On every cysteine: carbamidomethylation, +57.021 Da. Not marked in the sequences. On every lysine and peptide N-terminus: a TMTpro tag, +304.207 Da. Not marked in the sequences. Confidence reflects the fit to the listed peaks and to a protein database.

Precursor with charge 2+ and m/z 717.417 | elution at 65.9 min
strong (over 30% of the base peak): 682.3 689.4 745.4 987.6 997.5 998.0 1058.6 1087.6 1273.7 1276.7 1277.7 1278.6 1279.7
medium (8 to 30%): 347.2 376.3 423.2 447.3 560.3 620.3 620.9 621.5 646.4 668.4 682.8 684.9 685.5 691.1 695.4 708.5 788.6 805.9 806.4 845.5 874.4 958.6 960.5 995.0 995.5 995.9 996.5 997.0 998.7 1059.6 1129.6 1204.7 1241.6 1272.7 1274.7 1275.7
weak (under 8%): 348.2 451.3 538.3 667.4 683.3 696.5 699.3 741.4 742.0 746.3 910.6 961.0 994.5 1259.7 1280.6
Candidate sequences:
1. AAIEVGIETAR, confident
Elemental formula: C56[13C]7H109N15[15N]2O20 | Calculated mass: 1432.8210 Da | Explained intensity: 30% | Backbone bonds with an ion: 9 of 10 | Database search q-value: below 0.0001 | Protein: Nicotinate-nucleotide--dimethylbenzimidazole phosphoribosyltransferase (cobT, A0A291Q4C2) | Taxon: Streptomyces formicae
Peak identities: 1058.6 is y10, 689.4 is b4, 745.4 is y7, 1087.6 is b8, 987.6 is y9, 874.4 is y8, 708.5 is prec-H2O 2+, 376.3 is b1, 788.6 is b5, 845.5 is b6, 958.6 is b7, 447.3 is b2, 560.3 is b3, 646.4 is y6, 347.2 is y3, 1241.6 is b10-H2O, 1059.6 is y10 iso1, 1259.7 is b10, 746.3 is y7 iso1

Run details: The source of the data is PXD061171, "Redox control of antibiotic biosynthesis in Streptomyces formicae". The sample was sourced from Streptomyces formicae. The digest was prepared with trypsin. Fragment spectra were generated by CID and measured on Orbitrap Eclipse. MS2 resolution: low (0.5 m/z tolerance).